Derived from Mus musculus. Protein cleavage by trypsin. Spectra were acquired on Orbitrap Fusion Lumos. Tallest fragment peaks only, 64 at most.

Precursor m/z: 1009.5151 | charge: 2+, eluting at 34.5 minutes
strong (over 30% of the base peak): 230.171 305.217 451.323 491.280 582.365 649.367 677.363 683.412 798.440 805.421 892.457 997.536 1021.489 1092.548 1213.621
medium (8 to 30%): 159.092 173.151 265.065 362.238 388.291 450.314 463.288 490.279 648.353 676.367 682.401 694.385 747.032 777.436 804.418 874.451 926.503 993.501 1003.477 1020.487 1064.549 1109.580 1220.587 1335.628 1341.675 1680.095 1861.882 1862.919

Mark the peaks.
| m/z | ion |
|---|---|
| 159.092 | imm(W) |
| 305.217 | cleaved tag |
| 362.238 | b1 |
| 451.323 | y1 |
| 463.288 | a2 |
| 491.280 | b2 |
| 582.365 | y2 |
| 649.367 | a3 |
| 677.363 | b3 |
| 683.412 | y3 |
| 798.440 | y4 |
| 805.421 | b4 |
| 874.451 | b5-18 |
| 892.457 | b5 |
| 926.503 | y5 |
| 993.501 | a6 |
| 997.536 | y6 |
| 1003.477 | b6-18 |
| 1021.489 | b6 |
| 1092.548 | b7 |
| 1213.621 | y8 |
| 1220.587 | b8 |
| 1335.628 | b9 |
| 1341.675 | y9 |

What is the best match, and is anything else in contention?
- [TMTpro]-GEWQSEAQDTMK[TMTpro] (99%)

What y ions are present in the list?
y1, y2, y3, y4, y5, y6, y8 and y9.